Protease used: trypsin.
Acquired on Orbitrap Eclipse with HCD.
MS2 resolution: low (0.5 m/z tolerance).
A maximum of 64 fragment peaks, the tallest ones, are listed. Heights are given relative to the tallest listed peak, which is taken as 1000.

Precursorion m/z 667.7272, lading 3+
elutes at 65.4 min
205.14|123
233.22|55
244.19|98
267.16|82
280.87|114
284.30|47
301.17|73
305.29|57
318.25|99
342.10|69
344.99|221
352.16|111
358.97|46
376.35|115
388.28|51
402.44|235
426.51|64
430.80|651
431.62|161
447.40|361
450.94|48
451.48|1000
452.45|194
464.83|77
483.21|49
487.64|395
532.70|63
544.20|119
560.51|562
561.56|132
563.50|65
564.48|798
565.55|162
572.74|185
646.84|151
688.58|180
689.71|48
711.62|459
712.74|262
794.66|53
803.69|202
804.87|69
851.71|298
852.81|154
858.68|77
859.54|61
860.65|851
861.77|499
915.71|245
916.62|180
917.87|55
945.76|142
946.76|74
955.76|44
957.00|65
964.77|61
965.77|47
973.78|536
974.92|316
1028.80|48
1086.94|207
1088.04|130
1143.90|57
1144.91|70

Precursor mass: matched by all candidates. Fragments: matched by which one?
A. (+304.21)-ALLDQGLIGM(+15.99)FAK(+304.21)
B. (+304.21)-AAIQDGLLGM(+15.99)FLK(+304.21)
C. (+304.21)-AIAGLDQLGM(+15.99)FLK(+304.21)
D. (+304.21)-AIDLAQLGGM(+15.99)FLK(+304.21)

(+304.21)-AAIQDGLLGM(+15.99)FLK(+304.21), choice B.

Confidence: 0.99
Peak labels:
280.87  b3(2+)
344.99  b4(2+)
376.35  b1
402.44  b5(2+)
430.80  b6(2+)
447.40  b2
451.48  y1
452.45  y1 iso1
487.64  b7(2+)
544.20  b8(2+)
560.51  b3
561.56  b3 iso1
564.48  y2
565.55  y2 iso1
572.74  b9(2+)
688.58  b4
689.71  b4 iso1
711.62  y3
712.74  y3 iso1
803.69  b5
804.87  b5 iso1
858.68  y4
860.65  b6
861.77  b6 iso1
915.71  y5
916.62  y5 iso1
955.76  b7-H2O
973.78  b7
974.92  b7 iso1
1028.80  y6
1086.94  b8
1088.04  b8 iso1
1143.90  b9